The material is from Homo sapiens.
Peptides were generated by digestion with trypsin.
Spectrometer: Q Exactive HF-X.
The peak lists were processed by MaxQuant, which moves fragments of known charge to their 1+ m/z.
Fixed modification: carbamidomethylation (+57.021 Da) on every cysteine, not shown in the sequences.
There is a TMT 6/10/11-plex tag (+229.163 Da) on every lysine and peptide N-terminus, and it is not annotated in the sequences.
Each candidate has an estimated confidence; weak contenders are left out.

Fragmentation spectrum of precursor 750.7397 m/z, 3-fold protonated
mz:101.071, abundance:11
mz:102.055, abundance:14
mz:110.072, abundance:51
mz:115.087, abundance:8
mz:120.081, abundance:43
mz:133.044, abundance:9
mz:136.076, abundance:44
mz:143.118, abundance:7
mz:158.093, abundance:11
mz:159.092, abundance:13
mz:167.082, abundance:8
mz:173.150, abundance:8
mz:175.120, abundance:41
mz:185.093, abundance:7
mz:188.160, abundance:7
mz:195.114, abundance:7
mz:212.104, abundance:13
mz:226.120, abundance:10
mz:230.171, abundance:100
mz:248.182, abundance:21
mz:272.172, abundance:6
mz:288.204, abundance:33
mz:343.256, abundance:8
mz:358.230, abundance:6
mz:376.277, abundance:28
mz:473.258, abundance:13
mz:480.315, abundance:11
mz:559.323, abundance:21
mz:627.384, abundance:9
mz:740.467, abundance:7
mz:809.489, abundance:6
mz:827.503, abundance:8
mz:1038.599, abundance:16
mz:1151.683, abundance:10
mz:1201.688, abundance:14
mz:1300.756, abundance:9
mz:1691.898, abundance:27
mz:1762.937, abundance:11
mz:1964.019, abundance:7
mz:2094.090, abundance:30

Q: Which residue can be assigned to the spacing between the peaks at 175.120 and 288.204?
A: The spacing comes out at 113.084. That corresponds to leucine or isoleucine (L/I), residue mass 113.084.

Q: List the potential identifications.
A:
#1 QDELKEVFEDAAEIR, 0.99

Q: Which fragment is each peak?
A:
175.120 y1
288.204 y2
559.323 y5
358.230 b1
473.258 b2
1201.688 b6
1300.756 b7
1691.898 b10
1762.937 b11
158.093 y1-NH3
101.071 Imm-Q
102.055 Imm-E
120.081 Imm-F
230.171 cleaved tag